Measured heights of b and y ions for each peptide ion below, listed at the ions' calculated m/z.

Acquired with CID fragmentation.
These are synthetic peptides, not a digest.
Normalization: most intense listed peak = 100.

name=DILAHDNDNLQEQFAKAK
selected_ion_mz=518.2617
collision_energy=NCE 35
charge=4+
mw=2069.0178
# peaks
147.113 (1) [y1];
188.788 (2) [y5³⁺];
209.145 (1) [y4²⁺];
218.150 (1) [y2];
229.118 (64) [b2];
274.489 (2) [y7³⁺];
275.653 (2) [b5²⁺];
317.175 (3) [y8³⁺];
333.166 (2) [b6²⁺];
342.202 (9) [b3];
346.245 (2) [y3];
346.708 (2) [y6²⁺];
354.870 (2) [y9³⁺];
390.188 (1) [b7²⁺];
392.884 (1) [y10³⁺];
411.229 (10) [y7²⁺];
413.239 (10) [b4];
417.282 (4) [y4];
431.226 (3) [y11³⁺];
447.701 (3) [b8²⁺];
469.241 (10) [y12³⁺];
475.259 (22) [y8²⁺];
531.801 (9) [y9²⁺];
550.298 (5) [b5];
553.269 (28) [y14³⁺];
561.265 (13) [b10²⁺];
564.350 (4) [y5];
576.948 (100) [y15³⁺];
588.822 (10) [y10²⁺];
618.299 (3) [b16³⁺];
625.294 (3) [b11²⁺];
646.336 (7) [y11²⁺];
652.338 (16) [y17³⁺];
665.325 (12) [b6];
689.815 (5) [b12²⁺];
692.409 (5) [y6];
703.357 (10) [y12²⁺];
753.845 (1) [b13²⁺];
760.871 (3) [y13²⁺];
779.368 (1) [b7];
821.452 (3) [y7];
827.379 (1) [b14²⁺];
829.400 (2) [y14²⁺];
864.919 (8) [y15²⁺];
894.395 (1) [b8];
921.461 (3) [y16²⁺];
949.510 (1) [y8];
962.463 (1) [b17²⁺];
1008.438 (1) [b9];
1121.522 (1) [b10]

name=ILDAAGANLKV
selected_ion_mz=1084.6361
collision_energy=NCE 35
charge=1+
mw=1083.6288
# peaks
342.202 (2) [b3];
359.265 (2) [y3];
413.239 (2) [b4];
473.308 (18) [y4];
484.277 (7) [b5];
541.298 (4) [b6];
544.345 (8) [y5];
601.367 (23) [y6];
612.335 (13) [b7];
672.404 (16) [y7];
726.378 (40) [b8];
743.441 (76) [y8];
839.462 (100) [b9];
858.468 (24) [y9];
967.557 (18) [b10];
971.552 (4) [y10]

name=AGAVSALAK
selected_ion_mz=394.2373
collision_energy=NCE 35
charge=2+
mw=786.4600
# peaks
129.066 (9) [b2];
147.113 (3) [y1];
200.103 (25) [b3];
201.639 (1) [y4²⁺];
218.150 (10) [y2];
245.155 (1) [y5²⁺];
294.689 (1) [y6²⁺];
299.171 (38) [b4];
330.208 (12) [y7²⁺];
331.234 (7) [y3];
358.719 (5) [y8²⁺];
386.203 (12) [b5];
402.271 (12) [y4];
457.241 (3) [b6];
489.303 (100) [y5];
570.325 (9) [b7];
588.372 (42) [y6];
641.362 (3) [b8];
659.409 (28) [y7];
716.430 (10) [y8]

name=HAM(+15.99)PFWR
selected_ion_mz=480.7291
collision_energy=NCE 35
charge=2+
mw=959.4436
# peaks
175.119 (18) [y1];
209.103 (57) [b2];
227.099 (4) [b4²⁺];
303.163 (2) [y4²⁺];
356.139 (25) [b3];
361.198 (6) [y2];
393.673 (3) [b6²⁺];
412.200 (7) [y6²⁺];
453.191 (49) [b4];
508.267 (5) [y3];
600.260 (8) [b5];
605.319 (100) [y4];
752.355 (98) [y5];
786.339 (16) [b6];
823.392 (40) [y6]